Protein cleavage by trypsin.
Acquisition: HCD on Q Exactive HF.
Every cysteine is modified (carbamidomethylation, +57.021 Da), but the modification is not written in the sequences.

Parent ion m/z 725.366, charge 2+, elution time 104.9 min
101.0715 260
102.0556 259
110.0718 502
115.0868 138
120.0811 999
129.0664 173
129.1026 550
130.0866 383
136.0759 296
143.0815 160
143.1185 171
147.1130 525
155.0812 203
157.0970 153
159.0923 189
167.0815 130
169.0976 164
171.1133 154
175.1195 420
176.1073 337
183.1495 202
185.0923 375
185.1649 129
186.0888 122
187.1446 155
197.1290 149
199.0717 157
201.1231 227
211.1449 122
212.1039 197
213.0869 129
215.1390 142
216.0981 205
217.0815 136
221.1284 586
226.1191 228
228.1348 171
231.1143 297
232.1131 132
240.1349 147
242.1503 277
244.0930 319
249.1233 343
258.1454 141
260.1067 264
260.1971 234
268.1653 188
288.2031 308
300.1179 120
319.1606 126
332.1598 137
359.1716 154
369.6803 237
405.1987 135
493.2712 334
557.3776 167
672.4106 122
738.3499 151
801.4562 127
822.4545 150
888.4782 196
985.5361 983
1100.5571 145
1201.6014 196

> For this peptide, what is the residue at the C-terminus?
Arginine (R).

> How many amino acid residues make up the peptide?
Its length is 13 residues.

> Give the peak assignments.
  175.1195 y1 +R
  288.2031 y2 +L
  557.3776 y5 +VVA
  672.4106 y6 +D
  801.4562 y7 +E
  888.4782 y8 +S
  985.5361 y9 +P
  493.2712 y9++
  1100.5571 y10 +D
  1201.6014 y11 +T
  249.1233 b2 +FT
  231.1143 b2-H2O
  332.1598 b3-H2O
  221.1284 a2
  300.1179 internal DPS
  102.0556 imm. E
  120.0811 imm. F

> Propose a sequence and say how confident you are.
FTTDPSEDVVALR, almost certain, 99%

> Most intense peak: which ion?
At m/z 120.0811: imm. F, corresponding to the immonium ion of phenylalanine.

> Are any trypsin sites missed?
There are none.

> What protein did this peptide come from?
Acireductone dioxygenase (CELE_F42F12.4, Q20340, Caenorhabditis elegans), residues 134 to 146.

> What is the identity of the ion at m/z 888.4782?
m/z 888.4782 corresponds to y8, i.e. the last 8 residues (SEDVVALR), charge 1+.